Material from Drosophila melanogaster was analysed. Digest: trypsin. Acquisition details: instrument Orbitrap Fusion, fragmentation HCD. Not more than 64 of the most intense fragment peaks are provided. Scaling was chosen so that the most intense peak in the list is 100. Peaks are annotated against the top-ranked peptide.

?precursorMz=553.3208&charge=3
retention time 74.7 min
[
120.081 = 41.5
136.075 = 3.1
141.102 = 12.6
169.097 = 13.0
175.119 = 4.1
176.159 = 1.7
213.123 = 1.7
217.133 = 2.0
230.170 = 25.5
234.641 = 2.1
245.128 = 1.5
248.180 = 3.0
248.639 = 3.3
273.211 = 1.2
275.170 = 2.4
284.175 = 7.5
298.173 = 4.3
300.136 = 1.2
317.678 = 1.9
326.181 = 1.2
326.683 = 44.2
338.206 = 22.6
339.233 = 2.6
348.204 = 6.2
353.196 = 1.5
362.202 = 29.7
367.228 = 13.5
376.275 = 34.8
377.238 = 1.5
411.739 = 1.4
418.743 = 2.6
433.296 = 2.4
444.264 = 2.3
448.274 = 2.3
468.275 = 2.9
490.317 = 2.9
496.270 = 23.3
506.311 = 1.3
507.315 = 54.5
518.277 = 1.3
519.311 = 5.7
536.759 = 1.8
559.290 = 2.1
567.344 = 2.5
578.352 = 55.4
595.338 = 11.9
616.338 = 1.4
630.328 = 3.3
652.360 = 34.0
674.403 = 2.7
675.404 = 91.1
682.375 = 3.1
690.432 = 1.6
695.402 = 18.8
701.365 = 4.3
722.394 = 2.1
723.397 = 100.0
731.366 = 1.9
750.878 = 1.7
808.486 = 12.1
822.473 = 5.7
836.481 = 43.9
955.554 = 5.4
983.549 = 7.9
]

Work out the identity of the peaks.
y1+ +K[+229.1629] (376.275); y2+ +M (507.315); y3+ +A (578.352); y4+ +P (675.404); y4++ (338.206); y5+ +F (822.473); y5++ (411.739); b1+ +[+229.1629]-H (367.228); b2+ +E (496.270); b2++ (248.639); b3+ +V (595.338); b3++ (298.173); b4+ +G (652.360); b4++ (326.683); b5+ +A (723.397); b5++ (362.202); b6+ +L (836.481); b6++ (418.743); b7+ +F (983.549); b4-H2O++ (317.678); b5-H2O++ (353.196); a1+ (339.233); a3+ (567.344); a5+ (695.402); a6+ (808.486); a7+ (955.554); int(PA-CO) (141.102); int(PA) (169.097); int(FP-CO) (217.133); int(FP) (245.128); int(PAM) (300.136); imm(F) (120.081); cleaved tag (230.170)

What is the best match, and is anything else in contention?
[+229.1629]-HEVGALFPAMK[+229.1629]
P(correct): 99%
Other possibilities: none found

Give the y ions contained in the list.
y1, y2, y3, y4 and y5.

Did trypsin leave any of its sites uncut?
No.